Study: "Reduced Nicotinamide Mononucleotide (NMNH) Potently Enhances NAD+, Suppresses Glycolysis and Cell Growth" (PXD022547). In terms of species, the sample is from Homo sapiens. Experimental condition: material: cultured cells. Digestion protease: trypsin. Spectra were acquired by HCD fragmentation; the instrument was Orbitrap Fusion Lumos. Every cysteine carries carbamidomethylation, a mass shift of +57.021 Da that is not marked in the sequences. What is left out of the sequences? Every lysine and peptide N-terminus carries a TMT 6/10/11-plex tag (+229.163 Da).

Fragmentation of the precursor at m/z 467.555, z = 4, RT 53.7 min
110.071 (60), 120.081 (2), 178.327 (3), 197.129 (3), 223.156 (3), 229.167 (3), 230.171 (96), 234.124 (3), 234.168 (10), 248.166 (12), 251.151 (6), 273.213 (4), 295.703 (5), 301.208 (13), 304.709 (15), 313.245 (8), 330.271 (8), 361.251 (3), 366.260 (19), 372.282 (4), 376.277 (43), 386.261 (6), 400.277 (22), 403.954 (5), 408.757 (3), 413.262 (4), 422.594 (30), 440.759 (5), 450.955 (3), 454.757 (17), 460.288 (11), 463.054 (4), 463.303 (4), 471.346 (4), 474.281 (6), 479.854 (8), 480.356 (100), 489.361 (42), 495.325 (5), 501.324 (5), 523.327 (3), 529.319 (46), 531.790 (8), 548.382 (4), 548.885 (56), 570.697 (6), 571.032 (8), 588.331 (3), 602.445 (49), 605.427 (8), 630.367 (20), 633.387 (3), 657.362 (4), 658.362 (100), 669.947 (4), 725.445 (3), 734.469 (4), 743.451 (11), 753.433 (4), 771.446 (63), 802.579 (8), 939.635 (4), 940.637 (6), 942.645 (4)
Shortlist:
1. AVEELHKLLK - high
Mods: only the fixed ones | Elemental formula: C78[13C]12H154N17[15N]3O21 | Calculated monoisotopic mass: 1866.1911 Da | Explained intensity: 83% | Bonds covered: 9 of 9 | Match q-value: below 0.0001 | From protein: Nucleoprotein TPR (TPR, P12270) | Taxon: Homo sapiens | Neutral mass: 1866.191 Da | Residues whose order the peaks leave open: none
Fragment ions:
  480.356 y4(2+)
  658.362 b4
  230.171 tag ion
  771.446 b5
  110.071 imm. H
  548.885 y5(2+)
  602.445 y3
  529.319 b3
  376.277 y1
  489.361 y2
  422.594 b7(3+)
  400.277 b2
  630.367 a4
  366.260 y5(3+)
  454.757 b6(2+)
  301.208 b1
  743.451 a5
  460.288 b8(3+)
  605.427 y6(2+)
  251.151 int(LH)
  501.324 a3
  495.325 int(HK)
  403.954 y6(3+)
  463.054 precursor-18(4+)
  372.282 a2
  734.469 y8(2+)
  463.303 precursor-17(4+)
  669.947 y7(2+)
  753.433 b5-18
  273.213 a1
  633.387 b7(2+)
  223.156 int(LH-28)